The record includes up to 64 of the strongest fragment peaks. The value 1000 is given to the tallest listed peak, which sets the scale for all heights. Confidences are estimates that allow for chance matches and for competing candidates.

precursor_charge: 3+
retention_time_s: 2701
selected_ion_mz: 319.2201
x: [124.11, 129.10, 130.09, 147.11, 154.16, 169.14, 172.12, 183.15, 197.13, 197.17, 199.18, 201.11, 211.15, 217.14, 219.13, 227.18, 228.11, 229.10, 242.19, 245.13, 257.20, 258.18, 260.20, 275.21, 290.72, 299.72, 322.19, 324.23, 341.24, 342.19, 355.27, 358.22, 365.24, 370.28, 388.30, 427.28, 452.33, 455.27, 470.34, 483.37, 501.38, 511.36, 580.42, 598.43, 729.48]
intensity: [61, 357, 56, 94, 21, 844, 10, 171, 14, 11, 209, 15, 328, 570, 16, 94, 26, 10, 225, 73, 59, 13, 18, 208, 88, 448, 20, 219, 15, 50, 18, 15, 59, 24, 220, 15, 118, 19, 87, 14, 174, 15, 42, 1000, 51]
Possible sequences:
- ILMPLLKK [99%]
Molecular formula: C46H86N10O9S
Monoisotopic mass: 954.6300 Da
Error: +8.8 ppm
Explained intensity: 79%
Bond coverage: 6 of 7
Neutral mass: 954.638 Da
Fragment matches:
ion	m/z
y1	147.11
y2	275.21
y3	388.30
y4	501.38
y5	598.43
y5 2+	299.72
y6	729.48
y6 2+	365.24
b2	227.18
b3	358.22
b4	455.27
y1-H2O	129.10
y1-NH3	130.09
y2-H2O	257.20
y2-NH3	258.18
y3-H2O	370.28
y4-H2O	483.37
a2	199.18
a4	427.28
internal-PL-CO	183.15
internal-MP-CO	201.11
internal-PL	211.15
internal-LM-CO	217.14
internal-MP	229.10
internal-LK	242.19
internal-LM	245.13
internal-PLL	324.23
internal-LMP	342.19
internal-LLK	355.27
internal-PLLK	452.33

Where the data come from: In terms of species, the sample is from Homo sapiens. Note that fragmentation was by HCD.